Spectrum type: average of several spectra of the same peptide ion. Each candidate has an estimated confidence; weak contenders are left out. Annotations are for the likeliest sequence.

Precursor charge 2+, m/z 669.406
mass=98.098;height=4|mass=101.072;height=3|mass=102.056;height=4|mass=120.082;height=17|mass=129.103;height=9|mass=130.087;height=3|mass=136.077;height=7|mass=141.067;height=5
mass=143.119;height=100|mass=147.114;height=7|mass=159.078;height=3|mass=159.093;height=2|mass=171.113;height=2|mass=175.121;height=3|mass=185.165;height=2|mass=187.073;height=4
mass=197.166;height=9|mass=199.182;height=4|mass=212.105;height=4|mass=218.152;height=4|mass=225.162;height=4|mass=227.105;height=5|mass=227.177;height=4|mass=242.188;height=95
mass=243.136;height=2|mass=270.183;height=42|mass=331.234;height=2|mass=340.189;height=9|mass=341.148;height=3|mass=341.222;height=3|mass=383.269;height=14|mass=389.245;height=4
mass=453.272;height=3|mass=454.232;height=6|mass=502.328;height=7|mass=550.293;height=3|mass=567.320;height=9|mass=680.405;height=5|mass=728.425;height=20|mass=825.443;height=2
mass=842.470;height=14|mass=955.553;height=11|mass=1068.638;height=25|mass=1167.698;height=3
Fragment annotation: y1 (147.11); y3 (389.25); y4 (502.33); y6 (728.43); y7 (842.47); y8 (955.55); y9 (1068.64); y10 (1167.70); b1 (171.11); b2 (270.18); b3 (383.27); y1-H2O (129.10); y1-NH3 (130.09); y7-NH3 (825.44); a1 (143.12); a2 (242.19); internal-LI-CO (199.18); internal-NP (212.11); internal-PE (227.11); internal-LI (227.18); internal-EL (243.14); internal-PEL (340.19); internal-NPE (341.15); internal-LIN (341.22); internal-PELL (453.27); internal-INPE (454.23); immonium E (102.06)
Peptide call: [+57.0215]-LVLINPELLEK
Conf.: 99%
Close rivals: nothing close
Elemental formula: C62H108N14O18 | Calculated mass: 1336.7966 Da | Matched intensity: 82% | Cleavages seen: 8 of 10 | From protein: Peptide deformylase (def, P0A6K3) | Residues whose order the peaks leave open: P6-E7, L9-E10

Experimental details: The material is from Escherichia coli. Fragmented by HCD.